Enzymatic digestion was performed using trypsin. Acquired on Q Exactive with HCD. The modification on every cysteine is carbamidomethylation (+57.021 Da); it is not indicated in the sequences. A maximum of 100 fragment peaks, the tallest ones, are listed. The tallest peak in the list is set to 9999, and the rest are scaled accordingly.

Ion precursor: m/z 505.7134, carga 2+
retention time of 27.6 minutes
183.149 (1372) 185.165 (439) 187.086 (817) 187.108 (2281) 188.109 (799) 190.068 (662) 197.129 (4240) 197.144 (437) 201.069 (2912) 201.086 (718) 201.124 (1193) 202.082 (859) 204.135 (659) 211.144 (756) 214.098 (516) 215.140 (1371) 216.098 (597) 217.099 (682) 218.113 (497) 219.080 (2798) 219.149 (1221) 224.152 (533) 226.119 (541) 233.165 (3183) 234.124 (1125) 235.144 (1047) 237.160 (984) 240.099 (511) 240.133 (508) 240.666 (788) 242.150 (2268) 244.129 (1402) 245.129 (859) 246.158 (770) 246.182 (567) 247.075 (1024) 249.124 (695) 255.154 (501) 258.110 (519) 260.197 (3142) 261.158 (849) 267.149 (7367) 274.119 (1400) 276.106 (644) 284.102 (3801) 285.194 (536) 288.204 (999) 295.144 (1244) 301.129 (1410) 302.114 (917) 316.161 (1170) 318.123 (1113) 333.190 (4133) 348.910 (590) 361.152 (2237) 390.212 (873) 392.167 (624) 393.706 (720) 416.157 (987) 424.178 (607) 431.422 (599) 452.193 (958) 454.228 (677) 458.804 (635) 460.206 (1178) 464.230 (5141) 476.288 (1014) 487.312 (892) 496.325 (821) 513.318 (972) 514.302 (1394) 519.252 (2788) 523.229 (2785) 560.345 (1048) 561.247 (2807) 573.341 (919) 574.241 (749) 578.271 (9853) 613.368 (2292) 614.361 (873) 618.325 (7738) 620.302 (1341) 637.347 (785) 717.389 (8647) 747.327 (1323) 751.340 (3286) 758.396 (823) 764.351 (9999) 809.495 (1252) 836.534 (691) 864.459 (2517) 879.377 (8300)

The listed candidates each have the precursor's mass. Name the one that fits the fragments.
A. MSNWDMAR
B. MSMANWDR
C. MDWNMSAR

Option C, MDWNMSAR. Matched ions (b and y): 3 for A, 2 for B and 7 for C.

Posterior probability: 99%
Peak annotations: a2 at 219.080, y2 at 246.158, b2 at 247.075, y3-17 at 316.161, y3 at 333.190, int(DWN) at 416.157, y4 at 464.230, y5-17 at 561.247, y5 at 578.271, y6-17 at 747.327, y6 at 764.351, y7 at 879.377